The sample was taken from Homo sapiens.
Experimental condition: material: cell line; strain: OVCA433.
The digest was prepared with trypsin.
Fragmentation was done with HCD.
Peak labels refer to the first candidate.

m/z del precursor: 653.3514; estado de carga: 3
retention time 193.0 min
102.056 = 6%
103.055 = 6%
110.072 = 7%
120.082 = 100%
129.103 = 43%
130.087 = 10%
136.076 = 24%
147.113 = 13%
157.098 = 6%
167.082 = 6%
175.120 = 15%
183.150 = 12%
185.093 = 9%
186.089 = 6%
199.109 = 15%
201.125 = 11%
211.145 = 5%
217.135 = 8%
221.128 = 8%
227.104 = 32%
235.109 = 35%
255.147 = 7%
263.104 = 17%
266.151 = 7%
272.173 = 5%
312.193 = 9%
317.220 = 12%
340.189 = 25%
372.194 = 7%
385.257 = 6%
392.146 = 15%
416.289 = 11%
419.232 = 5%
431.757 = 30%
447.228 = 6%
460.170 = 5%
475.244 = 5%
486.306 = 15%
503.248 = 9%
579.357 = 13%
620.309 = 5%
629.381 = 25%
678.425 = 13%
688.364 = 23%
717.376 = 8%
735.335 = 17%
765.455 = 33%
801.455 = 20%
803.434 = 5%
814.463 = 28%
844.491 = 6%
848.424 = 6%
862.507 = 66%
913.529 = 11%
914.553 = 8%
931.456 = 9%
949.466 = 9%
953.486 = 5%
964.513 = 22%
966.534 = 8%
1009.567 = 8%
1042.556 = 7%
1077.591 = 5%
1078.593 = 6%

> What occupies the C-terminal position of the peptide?
Residue: lysine (K).

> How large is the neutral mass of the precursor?
By the relation M = (m/z − 1.00728) × 3, M is 1957.032 Da.

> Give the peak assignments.
147.113 = y1 +K, 317.220 = y3 +GL, 416.289 = y4 +V, 579.357 = y5 +Y, 678.425 = y6 +V, 765.455 = y7 +S, 862.507 = y8 +P, 431.757 = y8(2+), 1009.567 = y9 +F, 620.309 = b5, 735.335 = b6 +D, 848.424 = b7 +I, 949.466 = b8 +T, 129.103 = y1-H2O, 130.087 = y1-NH3, 844.491 = y8-H2O, 931.456 = b8-H2O, 157.098 = int VG, 167.082 = int PS-H2O, 185.093 = int PS, 419.232 = int VYVG, 447.228 = int PSVY, 460.170 = int NTED, 102.056 = Imm-E, 120.082 = Imm-F, 136.076 = Imm-Y

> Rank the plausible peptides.
FKNTEDITFPSVYVGLK (very high)

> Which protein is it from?
Tripartite motif-containing protein 16 (TRIM16, O95361), residues 288 to 304.